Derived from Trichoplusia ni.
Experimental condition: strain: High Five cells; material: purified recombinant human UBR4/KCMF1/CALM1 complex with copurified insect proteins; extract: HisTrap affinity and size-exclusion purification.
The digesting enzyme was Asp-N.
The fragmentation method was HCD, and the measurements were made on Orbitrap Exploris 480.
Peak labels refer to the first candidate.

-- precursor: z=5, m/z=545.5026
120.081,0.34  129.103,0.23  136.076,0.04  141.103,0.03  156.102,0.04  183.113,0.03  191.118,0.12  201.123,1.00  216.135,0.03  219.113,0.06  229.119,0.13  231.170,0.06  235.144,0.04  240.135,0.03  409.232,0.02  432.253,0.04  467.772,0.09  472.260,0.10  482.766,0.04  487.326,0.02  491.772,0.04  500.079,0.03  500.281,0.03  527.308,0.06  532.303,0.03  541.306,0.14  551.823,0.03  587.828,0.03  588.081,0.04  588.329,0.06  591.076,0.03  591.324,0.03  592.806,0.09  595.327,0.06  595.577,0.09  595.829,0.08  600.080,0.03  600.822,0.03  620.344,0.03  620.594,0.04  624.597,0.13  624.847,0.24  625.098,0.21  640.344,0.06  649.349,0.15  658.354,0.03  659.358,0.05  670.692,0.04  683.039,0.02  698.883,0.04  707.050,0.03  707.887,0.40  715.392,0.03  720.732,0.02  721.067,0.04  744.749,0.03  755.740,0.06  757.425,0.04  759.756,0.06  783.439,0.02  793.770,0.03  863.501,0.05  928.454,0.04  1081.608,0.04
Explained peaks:
* 201.123 = a2
* 707.887 = y12 2+
* 120.081 = immonium F
* 229.119 = b2
* 191.118 = internal FA-CO
* 472.260 = y12 3+
* 231.170 = y2
* 219.113 = internal FA
* 759.756 = y19 3+
* 659.358 = y11 2+
* 698.883 = y12-H2O 2+
* 136.076 = immonium Y
* 757.425 = y13 2+
* 216.135 = internal SK
* 783.439 = y20 3+
* 487.326 = y4
Top hit: DIFASKKEKYVPSEQRKSDQKLV (90%)
PTMs: none
Matched intensity: 47%
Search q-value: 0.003
Protein's organism: Trichoplusia ni
Residues the ladder does not order: D1-I2, S5-Y10, S13-D19, Q20-K21, L22-V23